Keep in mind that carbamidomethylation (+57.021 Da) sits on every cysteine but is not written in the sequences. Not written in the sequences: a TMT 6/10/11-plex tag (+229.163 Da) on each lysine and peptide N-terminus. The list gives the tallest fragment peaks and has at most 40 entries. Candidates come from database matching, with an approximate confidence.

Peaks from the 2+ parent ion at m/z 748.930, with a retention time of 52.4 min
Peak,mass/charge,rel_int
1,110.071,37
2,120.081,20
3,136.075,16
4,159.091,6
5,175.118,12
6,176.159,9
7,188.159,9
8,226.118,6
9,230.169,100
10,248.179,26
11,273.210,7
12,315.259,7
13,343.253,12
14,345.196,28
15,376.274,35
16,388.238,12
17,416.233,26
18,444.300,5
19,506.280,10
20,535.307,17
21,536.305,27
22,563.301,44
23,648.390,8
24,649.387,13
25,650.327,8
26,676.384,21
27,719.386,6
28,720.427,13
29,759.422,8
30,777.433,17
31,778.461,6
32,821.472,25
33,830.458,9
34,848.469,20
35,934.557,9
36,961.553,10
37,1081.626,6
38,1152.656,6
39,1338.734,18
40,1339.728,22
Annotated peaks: y1 +K 376.274 | y2 +C 536.305 | y3 +I 649.387 | y4 +A 720.427 | y5 +T 821.472 | y6 +I 934.557 | y7 +F 1081.626 | y8 +A 1152.656 | b1 +D 345.196 | b2 +A 416.233 | b3 +F 563.301 | b4 +I 676.384 | b5 +T 777.433 | b6 +A 848.469 | b7 +I 961.553 | b5-H2O 759.422 | b6-H2O 830.458 | a2 388.238 | a3 535.307 | a4 648.390 | F immonium 120.081 | whole tag 230.169
Proposed peptides:
- DAFITAICK - 0.99
Matched intensity: 68% | Bonds covered: 8 of 8 | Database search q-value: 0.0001 | From protein: Protein MON2 homolog (MON2, Q7Z3U7) | Residues: 602-610 | Species: Homo sapiens | Precursor neutral mass: 1495.845 Da | Residues whose order the peaks leave open: none

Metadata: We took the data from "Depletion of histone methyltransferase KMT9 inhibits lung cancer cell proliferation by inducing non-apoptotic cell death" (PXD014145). The sample was prepared from Homo sapiens. Cells lysed in RapiGest/HEPES, reduced (DTT), alkylated (iodoacetamide), two-step trypsin digestion, iST desalting, TMT-10plex labelling, high-pH reversed-phase fractionation; nanoLC C18 on Q Exactive Plus, DDA top-10. Sample conditions: strain: A549; material: cells; time: 3 days after transfection; medium: DMEM with 10% fetal calf serum; mixed conditions: siControl and siKMT9alpha knock-down, 4 replicates each. Proteins were subjected to digestion with trypsin. Frag. method: HCD.